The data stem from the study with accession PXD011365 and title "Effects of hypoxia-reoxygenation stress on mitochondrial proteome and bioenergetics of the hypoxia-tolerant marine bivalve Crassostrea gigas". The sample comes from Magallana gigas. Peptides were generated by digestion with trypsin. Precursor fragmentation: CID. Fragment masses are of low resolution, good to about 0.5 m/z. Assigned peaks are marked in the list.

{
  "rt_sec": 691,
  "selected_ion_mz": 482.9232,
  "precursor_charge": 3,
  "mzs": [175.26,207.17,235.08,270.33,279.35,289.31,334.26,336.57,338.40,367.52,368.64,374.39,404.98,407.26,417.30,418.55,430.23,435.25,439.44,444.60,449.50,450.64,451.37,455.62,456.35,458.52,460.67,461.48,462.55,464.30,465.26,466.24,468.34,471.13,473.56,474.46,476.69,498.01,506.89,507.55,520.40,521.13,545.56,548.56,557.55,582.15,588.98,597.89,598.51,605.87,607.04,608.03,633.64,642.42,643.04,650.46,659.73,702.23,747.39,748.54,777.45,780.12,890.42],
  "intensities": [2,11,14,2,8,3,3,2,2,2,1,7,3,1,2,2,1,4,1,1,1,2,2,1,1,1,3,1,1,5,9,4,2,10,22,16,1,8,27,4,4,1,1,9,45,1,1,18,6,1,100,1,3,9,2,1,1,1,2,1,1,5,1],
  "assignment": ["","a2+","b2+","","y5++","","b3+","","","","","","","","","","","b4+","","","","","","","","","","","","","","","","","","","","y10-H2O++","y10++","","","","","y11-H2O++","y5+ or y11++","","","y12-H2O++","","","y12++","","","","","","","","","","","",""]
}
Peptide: YAVTPGGEDPKKGK
Certainty: 0.99
Molecular formula: C64H103N17O21; Error: -2.5 ppm; Cleavages seen: 4 of 13; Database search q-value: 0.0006; Stretches of unproven order: Y1-A2, P5-D9, P10-K14